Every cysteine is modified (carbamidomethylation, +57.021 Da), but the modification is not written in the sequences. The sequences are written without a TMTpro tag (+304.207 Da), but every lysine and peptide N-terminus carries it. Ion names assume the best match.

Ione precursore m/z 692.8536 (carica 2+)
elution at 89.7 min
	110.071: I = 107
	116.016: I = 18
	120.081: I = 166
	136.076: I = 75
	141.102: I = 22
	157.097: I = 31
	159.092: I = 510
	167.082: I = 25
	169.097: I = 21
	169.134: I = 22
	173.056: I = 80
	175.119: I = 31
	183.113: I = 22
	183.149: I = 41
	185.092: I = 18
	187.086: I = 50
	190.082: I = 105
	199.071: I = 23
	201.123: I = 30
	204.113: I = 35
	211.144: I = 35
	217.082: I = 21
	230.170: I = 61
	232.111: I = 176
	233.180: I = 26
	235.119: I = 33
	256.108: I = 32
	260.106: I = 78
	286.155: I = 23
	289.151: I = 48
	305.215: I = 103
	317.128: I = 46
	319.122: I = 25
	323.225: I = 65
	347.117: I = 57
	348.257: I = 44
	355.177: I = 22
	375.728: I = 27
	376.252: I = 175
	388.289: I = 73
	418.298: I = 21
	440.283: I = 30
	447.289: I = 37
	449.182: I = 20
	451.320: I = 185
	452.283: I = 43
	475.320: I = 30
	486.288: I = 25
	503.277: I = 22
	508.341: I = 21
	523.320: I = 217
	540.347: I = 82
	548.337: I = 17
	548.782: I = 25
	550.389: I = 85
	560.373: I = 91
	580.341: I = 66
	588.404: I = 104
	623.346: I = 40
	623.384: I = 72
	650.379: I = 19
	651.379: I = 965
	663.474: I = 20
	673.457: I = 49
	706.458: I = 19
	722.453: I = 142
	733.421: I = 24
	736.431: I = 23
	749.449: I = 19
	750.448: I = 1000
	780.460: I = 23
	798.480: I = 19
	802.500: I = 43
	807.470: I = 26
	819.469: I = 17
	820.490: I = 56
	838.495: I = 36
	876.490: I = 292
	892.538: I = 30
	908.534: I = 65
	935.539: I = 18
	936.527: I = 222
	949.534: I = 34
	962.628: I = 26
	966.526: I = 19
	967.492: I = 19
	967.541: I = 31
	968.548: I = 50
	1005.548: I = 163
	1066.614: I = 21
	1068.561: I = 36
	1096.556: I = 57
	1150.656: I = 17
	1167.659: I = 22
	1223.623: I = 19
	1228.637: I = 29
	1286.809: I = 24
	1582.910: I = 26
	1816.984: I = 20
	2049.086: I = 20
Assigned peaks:
b4	750.448
b3	651.379
Imm-W	159.092
b5	936.527
b2	523.320
int. CV-CO	232.111
b1	376.252
Imm-F	120.081
a4	722.453
y2	190.082
intact tag	305.215
y2-NH3	173.056
int. CV	260.106
a3	623.384
a5	908.534
int. WC	347.117
b6	1096.556
y3	289.151
int. CVG	317.128
a1	348.257
a6	1068.561
int. VG	157.097
int. WC-CO	319.122
b4-NH3	733.421
int. VW	286.155
y4	449.182
Candidates: {"AFQVWCVGN": 0.99}
Mods: only the fixed ones
Formula: C57[13C]7H94N14[15N]2O16S
Cleavages seen: 7 of 8
Neutral mass: 1383.693 Da
Termini: one end was not made by the enzyme

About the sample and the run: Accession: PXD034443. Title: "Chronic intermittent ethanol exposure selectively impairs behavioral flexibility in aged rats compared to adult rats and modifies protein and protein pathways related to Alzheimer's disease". Organism: Rattus norvegicus. Experimental condition: material: hippocampus; time: young adult (8 weeks old at start); tmt mix: ethanol gavage and water gavage rats; fraction: 13. Proteolytic enzyme: trypsin. Measurements were performed with Q Exactive HF as the instrument.